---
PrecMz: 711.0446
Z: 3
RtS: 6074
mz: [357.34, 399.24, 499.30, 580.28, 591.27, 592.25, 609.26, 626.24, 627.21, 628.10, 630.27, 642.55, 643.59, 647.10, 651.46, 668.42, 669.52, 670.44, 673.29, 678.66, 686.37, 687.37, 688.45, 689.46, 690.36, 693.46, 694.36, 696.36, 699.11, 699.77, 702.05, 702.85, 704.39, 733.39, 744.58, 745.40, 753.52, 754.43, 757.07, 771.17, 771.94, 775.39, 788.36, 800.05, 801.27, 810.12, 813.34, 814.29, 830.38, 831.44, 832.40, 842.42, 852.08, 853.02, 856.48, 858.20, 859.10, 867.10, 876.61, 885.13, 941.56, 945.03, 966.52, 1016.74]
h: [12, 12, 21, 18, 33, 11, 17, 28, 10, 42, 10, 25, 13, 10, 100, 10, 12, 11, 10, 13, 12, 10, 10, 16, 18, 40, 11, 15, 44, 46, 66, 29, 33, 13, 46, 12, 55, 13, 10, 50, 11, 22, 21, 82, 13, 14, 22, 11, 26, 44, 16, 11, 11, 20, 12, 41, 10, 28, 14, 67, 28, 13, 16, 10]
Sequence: ANNVNIGFPLTNTAITQSQK, 0.90
PTMs: none
Intensity explained: 34%
Bond coverage: 8 of 19
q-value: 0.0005
Neutral mass: 2130.112 Da
Order not shown by the fragments: A1-V4, G7-F8, P9-N12, T16-K20
Matched peaks: 399.24 is b4, 591.27 is y5, 592.25 is y5 iso1, 609.26 is b6-NH3, 626.24 is b6, 627.21 is b6 iso1, 628.10 is b12^2, 651.46 is y12^2, 686.37 is y6-H2O, 704.39 is y6, 753.52 is y14^2, 771.17 is b15^2, 775.39 is y7, 810.12 is y15^2, 813.34 is b8-NH3, 814.29 is b8-NH3 iso1, 830.38 is b8, 867.10 is y16^2

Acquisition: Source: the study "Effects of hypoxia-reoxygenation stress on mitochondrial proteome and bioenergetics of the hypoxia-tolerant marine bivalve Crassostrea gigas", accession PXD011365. Source species: Magallana gigas. The sample: material: gill mitochondria; extract: phosphoprotein-enriched mitochondrial proteins. The protease used was trypsin. Note that fragmentation was by CID. Fragment masses are of low resolution, good to about 0.5 m/z.